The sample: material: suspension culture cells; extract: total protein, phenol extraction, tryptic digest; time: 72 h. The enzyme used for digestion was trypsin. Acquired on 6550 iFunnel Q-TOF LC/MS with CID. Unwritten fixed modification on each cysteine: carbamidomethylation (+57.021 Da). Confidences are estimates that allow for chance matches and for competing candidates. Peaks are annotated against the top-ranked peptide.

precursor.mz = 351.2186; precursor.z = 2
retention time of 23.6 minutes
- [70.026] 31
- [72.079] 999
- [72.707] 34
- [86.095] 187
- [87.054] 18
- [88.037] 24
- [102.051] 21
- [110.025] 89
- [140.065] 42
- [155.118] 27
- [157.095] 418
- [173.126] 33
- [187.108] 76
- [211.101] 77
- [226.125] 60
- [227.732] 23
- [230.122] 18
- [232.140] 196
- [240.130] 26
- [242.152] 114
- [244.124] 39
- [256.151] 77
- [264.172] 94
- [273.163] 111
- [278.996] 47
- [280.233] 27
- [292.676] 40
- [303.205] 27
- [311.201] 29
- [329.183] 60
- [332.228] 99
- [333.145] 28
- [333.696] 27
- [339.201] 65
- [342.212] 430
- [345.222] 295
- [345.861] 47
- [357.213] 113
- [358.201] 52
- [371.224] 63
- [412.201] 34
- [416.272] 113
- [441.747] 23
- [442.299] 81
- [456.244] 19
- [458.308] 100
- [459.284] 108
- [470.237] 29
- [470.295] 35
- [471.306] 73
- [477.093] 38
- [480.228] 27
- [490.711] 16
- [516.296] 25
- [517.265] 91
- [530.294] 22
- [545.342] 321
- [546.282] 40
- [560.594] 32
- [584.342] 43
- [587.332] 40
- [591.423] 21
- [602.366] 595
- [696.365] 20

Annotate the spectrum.
72.079: imm V
86.095: imm L/I
157.095: b2
232.140: y2
264.172: y5-18^2
292.676: y6-18^2
339.201: b4-18
342.212: prec-18^2
345.222: y3
357.213: b4
442.299: a5
458.308: y4
470.295: b5
545.342: y5
584.342: y6-18
602.366: y6

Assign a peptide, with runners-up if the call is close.
  VGSIIGR, firm, 98%

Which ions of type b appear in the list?
b2, b4 and b5.

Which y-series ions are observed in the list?
y2, y3, y4, y5 and y6.

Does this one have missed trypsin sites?
None present.

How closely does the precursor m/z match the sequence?
Calc. m/z 351.2189, error -0.7 ppm.